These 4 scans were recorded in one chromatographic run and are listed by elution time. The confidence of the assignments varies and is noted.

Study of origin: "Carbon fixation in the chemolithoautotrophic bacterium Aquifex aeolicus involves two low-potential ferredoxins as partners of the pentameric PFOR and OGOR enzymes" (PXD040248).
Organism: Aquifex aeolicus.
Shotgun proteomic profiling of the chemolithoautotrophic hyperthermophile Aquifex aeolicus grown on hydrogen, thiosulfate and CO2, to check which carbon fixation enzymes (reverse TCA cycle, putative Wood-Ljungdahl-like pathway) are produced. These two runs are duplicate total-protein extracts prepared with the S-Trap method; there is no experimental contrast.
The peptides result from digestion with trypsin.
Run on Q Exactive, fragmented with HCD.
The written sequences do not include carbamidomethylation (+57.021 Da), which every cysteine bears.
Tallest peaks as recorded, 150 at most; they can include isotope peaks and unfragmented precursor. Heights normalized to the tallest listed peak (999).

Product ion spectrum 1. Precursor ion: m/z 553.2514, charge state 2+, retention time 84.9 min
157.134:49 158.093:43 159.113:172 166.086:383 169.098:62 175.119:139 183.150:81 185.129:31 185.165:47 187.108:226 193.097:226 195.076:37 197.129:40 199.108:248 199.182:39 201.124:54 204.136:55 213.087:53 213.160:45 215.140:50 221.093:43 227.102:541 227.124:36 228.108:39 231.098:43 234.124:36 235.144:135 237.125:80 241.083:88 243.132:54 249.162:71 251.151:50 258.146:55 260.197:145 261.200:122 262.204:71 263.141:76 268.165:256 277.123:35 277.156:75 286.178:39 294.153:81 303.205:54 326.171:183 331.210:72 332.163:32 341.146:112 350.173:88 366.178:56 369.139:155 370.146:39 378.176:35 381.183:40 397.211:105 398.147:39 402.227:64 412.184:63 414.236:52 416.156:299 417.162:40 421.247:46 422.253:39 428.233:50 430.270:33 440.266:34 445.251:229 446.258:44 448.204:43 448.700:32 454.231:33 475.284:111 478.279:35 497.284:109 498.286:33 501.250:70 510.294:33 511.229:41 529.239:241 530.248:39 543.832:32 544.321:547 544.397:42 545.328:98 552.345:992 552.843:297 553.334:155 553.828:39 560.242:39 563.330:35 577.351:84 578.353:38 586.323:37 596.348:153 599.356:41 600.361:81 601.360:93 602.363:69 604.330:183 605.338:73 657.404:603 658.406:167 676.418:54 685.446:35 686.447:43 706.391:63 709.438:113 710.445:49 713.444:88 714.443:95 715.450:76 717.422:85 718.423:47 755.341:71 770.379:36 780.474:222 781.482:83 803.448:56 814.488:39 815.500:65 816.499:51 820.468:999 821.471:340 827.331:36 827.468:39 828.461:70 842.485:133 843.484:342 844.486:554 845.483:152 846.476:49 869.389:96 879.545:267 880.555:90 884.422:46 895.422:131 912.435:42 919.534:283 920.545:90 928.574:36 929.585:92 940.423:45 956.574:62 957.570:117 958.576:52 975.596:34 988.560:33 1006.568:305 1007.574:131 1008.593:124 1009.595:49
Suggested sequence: YDHLPENAF
How sure: tentative
Observed mass: 1104.488 Da
Ions assigned:
166.086  y1
416.156  b3
529.239  b4
869.389  b7
237.125  y2
755.341  b6
501.250  a4
940.423  b8
511.229  b4-H2O
417.162  b3 isotope
398.147  b3-H2O
530.248  b4 isotope
560.242  y5-NH3
378.176  b6^2

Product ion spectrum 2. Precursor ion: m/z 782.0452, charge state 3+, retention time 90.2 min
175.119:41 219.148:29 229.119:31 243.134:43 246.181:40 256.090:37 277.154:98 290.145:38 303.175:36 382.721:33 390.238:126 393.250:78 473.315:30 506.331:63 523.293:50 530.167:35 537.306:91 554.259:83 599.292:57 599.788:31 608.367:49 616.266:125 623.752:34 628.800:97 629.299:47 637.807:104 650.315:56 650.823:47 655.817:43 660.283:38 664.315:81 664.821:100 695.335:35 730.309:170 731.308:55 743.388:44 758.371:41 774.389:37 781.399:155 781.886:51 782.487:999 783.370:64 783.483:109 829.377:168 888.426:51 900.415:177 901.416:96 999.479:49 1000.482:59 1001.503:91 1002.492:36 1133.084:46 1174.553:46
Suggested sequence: ATTRPETMLGDTAVAVNPNDDR
How sure: good
Monoisotopic mass: 2343.1125 Da; Bonds covered: 10 of 21; Observed mass: 2343.114 Da; Termini: one end was not made by the enzyme
Ions assigned:
900.415  y8
730.309  y6
829.377  y7
616.266  y5
637.807  b12^2
664.821  b13-H2O^2 isotope
628.800  b12-H2O^2
901.416  y8 isotope
1001.503  b9
664.315  b13-H2O^2
1000.482  y9 isotope
731.308  y6 isotope
888.426  b8
999.479  y9
629.299  b12-H2O^2 isotope
758.371  b15^2
175.119  y1
290.145  y2

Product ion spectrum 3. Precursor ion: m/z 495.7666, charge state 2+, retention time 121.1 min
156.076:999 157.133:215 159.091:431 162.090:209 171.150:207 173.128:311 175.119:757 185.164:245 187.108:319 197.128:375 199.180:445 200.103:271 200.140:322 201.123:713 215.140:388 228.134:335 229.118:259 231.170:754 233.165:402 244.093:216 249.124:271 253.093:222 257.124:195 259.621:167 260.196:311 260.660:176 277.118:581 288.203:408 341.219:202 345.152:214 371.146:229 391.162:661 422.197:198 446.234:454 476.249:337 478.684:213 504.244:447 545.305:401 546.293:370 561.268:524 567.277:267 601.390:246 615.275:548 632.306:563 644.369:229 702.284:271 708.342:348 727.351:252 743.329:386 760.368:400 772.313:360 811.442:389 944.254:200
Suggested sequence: FENIGAQLV
How sure: firm
Monoisotopic mass: 989.5182 Da; Bonds covered: 6 of 8; Observed mass: 989.519 Da; Termini: one end was not made by the enzyme
Ions assigned:
231.170  y2
391.162  b3
277.118  b2
632.306  b6
615.275  b6-NH3
561.268  b5
504.244  b4
760.368  b7
743.329  b7-NH3
476.249  a4
249.124  a2
341.219  y3-H2O
257.124  int GAQ

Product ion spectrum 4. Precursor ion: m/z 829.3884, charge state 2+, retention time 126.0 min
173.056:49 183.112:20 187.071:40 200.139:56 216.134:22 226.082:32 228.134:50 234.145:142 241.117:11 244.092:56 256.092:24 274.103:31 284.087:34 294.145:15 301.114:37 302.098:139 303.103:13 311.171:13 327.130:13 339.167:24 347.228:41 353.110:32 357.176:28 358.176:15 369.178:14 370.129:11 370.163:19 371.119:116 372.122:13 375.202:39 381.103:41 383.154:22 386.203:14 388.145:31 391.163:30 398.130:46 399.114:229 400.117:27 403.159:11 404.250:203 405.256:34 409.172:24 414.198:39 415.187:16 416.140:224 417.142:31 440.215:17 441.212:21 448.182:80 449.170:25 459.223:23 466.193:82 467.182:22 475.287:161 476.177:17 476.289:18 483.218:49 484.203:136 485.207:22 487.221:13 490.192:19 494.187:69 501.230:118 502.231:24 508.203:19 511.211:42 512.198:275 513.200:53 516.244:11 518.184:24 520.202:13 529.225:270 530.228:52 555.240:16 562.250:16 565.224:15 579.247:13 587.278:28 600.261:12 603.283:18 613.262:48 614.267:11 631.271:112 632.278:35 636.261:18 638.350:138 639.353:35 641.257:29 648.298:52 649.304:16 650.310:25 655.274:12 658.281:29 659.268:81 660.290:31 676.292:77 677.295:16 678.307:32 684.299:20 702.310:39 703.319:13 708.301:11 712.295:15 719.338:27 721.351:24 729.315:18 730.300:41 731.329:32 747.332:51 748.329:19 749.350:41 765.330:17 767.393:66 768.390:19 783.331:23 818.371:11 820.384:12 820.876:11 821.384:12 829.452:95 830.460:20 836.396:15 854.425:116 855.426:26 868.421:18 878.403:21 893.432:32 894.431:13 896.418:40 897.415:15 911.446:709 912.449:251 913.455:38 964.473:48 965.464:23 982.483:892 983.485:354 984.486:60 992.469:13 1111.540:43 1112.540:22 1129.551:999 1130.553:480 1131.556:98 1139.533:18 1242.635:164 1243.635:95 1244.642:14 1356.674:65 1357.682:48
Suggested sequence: N[Deamidated]GENLFAGSEYAGLSK
How sure: firm
Monoisotopic mass: 1656.7631 Da; Bonds covered: 13 of 15; Observed mass: 1656.762 Da
Ions assigned:
1129.551  y11
982.483  y10
911.446  y9
1130.553  y11 isotope
983.485  y10 isotope
512.198  b5-NH3
529.225  b5
912.449  y9 isotope
399.114  b4-NH3
416.140  b4
404.250  y4
1242.635  y12
475.287  y5
234.145  y2
302.098  b3
638.350  y6
501.230  a5
854.425  y8
1131.556  y11 2nd isotope
1243.635  y12 isotope
659.268  b6-NH3
676.292  b6
767.393  y7
1356.674  y13
984.486  y10 2nd isotope
200.139  int NL-CO
244.092  int EN
513.200  b5-NH3 isotope
530.228  b5 isotope
648.298  a6
747.332  b7
228.134  int NL
173.056  b2
964.473  y10-H2O
1357.682  y13 isotope
398.130  b4-H2O
1111.540  y11-H2O
511.211  b5-H2O
347.228  y3
730.300  b7-NH3
187.071  int GE
375.202  int NLF
414.198  int GENL
913.455  y9 2nd isotope
301.114  int GEN
639.353  y6 isotope
284.087  b3-H2O
405.256  y4 isotope
226.082  int EN-H2O
893.432  y9-H2O
274.103  a3
388.145  a4
417.142  b4 isotope
658.281  b6-H2O
357.176  int ENL
719.338  a7
400.117  b4-NH3 isotope
855.426  y8 isotope
339.167  int ENL-H2O
502.231  a5 isotope
965.464  y10-NH3
1112.540  y11-H2O isotope
216.134  y2-H2O
748.329  b7 isotope
768.390  y7 isotope
729.315  b7-H2O
476.289  y5 isotope
677.295  b6 isotope
649.304  a6 isotope
358.176  int ENL isotope
1244.642  y12 2nd isotope
894.431  y9-H2O isotope
303.103  b3 isotope
820.384  precursor-H2O^2